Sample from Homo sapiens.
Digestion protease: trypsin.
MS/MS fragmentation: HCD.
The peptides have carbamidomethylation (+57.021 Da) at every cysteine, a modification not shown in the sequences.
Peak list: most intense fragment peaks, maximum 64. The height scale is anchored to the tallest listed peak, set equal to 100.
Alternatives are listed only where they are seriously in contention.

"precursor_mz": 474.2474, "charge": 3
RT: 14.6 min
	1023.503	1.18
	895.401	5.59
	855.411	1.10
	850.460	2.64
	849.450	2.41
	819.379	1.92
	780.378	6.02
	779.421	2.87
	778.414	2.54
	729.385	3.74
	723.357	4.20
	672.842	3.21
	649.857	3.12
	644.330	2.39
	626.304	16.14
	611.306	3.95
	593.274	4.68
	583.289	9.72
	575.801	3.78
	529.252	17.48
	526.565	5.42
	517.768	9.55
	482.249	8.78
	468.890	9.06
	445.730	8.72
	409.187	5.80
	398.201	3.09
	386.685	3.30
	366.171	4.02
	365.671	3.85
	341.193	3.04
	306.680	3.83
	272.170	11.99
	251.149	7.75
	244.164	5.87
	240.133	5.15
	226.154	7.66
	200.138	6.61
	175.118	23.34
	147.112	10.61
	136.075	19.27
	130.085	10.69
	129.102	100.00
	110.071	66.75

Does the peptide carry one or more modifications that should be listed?
Yes. Reportable: deamidation on N6.

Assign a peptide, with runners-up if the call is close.
AKTPKN(deam)GPPPCPR (0.99)

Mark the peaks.
175.12 y1
529.25 y4
626.30 y5
272.17 y2
200.14 b2
780.38 y7
895.40 y8
723.36 y6
611.31 y11^2+
398.20 int. PKN(deam)G
1023.50 y9

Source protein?
Host cell factor 1 (HCFC1, P51610), residues 125 to 137.